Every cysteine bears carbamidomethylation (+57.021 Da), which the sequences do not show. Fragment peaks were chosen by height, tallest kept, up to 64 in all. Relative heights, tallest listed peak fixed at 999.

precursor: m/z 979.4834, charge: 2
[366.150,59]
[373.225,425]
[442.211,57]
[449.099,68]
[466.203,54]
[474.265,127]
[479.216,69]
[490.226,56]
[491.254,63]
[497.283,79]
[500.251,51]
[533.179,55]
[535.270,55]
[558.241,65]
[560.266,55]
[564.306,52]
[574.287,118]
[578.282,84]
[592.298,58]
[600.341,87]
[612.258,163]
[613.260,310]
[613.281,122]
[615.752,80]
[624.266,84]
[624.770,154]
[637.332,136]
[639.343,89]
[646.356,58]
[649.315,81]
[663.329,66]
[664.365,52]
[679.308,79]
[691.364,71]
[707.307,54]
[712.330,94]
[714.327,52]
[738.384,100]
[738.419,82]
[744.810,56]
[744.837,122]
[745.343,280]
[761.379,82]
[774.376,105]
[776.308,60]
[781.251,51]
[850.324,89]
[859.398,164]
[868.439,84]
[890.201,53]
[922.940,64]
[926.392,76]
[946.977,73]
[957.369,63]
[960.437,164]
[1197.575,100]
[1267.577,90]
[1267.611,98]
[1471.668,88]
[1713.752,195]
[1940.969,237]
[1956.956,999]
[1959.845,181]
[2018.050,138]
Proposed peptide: IYVDTVADQSQTYTPTR, 0.99
Modifications: none
Monoisotopic mass: 1956.9429 Da
Share of listed intensity explained: 18%
Protein: Uncharacterized protein C1805.10 (SPAC1805.10, Q9UTG5)
Location: 450-466
Protein's organism: Schizosaccharomyces pombe
Precursor neutral mass: 1956.952 Da
Order not shown by the fragments: Y2-D4, A7-Q11, P15-R17
Explained peaks: y3 at 373.23 | y4 at 474.27 | b4 at 491.25 | a5 at 564.31 | b5-H2O at 574.29 | b5 at 592.30 | y5 at 637.33 | b6 at 691.36 | y6 at 738.38 | y16++ at 922.94 | y11 at 1267.58

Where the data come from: Organism(s): Schizosaccharomyces pombe 927. The digesting enzyme was trypsin. What were the spectra measured on? timsTOF Pro.